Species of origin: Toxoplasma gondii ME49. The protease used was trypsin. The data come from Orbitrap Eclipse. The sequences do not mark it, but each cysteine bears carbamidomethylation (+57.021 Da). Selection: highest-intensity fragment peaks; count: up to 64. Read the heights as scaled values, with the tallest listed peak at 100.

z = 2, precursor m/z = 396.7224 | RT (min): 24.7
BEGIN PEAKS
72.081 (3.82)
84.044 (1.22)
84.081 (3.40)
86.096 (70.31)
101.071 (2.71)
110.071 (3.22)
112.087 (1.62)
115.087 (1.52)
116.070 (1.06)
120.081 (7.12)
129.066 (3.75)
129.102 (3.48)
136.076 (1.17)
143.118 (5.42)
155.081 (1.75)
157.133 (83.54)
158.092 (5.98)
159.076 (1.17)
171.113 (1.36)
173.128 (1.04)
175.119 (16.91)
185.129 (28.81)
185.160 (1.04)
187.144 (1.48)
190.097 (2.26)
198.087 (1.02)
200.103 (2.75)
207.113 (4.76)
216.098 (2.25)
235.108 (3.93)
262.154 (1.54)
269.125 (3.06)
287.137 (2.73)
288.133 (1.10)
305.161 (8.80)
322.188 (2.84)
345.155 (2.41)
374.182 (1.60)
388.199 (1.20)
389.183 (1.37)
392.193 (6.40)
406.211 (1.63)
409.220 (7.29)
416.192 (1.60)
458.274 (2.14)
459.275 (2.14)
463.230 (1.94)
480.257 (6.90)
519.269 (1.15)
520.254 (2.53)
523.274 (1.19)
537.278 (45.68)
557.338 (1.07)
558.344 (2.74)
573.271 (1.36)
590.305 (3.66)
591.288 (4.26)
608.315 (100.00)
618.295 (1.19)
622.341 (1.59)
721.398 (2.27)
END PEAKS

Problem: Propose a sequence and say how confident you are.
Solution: ALAGASFR - near certain

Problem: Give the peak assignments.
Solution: y1 175.12, y2 322.19, y3 409.22, y4 480.26, y5 537.28, y6 608.32, y7 721.40, b2 185.13, y1-NH3 158.09, y2-NH3 305.16, y3-NH3 392.19, y4-NH3 463.23, y5-H2O 519.27, y5-NH3 520.25, y6-H2O 590.31, y6-NH3 591.29, a2 157.13, int. AG-CO 101.07, int. AG 129.07, int. AS 159.08, int. GAS-H2O 198.09, int. AGA 200.10, int. SF-CO 207.11, int. GAS 216.10, int. SF 235.11, int. AGAS 287.14, Imm-L/I 86.10, Imm-R-NH3 112.09, Imm-F 120.08

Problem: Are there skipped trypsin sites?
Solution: None were missed.

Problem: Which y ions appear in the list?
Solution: y1, y2, y3, y4, y5, y6 and y7.